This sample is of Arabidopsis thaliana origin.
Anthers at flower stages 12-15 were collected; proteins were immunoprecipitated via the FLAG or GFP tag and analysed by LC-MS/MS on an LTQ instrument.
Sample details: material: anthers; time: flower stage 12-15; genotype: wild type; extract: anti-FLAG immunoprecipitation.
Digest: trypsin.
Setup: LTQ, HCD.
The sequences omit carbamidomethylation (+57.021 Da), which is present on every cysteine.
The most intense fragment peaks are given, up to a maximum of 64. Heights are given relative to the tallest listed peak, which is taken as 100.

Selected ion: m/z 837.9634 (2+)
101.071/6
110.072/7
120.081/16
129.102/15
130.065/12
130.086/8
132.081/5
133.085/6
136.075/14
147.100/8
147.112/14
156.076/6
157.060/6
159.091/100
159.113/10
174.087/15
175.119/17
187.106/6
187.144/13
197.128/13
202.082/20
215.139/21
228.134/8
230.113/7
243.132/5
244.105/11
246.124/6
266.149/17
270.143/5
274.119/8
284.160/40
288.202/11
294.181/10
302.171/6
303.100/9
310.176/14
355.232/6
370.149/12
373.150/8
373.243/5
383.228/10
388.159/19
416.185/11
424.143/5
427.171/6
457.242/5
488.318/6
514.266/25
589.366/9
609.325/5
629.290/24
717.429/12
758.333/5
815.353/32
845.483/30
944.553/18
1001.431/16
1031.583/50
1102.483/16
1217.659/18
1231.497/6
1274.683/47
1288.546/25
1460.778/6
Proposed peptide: LTSVGWSVQQTTVLR [99%]
Elemental formula: C74H123N21O23
Calculated monoisotopic mass: 1673.9101 Da
Explained intensity: 52%
Measured neutral mass: 1673.912 Da
Fragment matches:
101.07: imm. Q
159.09: imm. W
159.11: internal-SV-CO
175.12: y1
187.11: internal-SV
187.14: a2
197.13: b2-H2O
215.14: b2
228.13: internal-VQ
230.11: internal-QT
246.12: internal-WS-CO
274.12: internal-WS
284.16: b3-H2O
288.20: y2
302.17: b3
383.23: b4-H2O
457.24: internal-VQQT
488.32: y4
589.37: y5
717.43: y6
845.48: y7
944.55: y8
1031.58: y9
1217.66: y10
1274.68: y11
1460.78: y13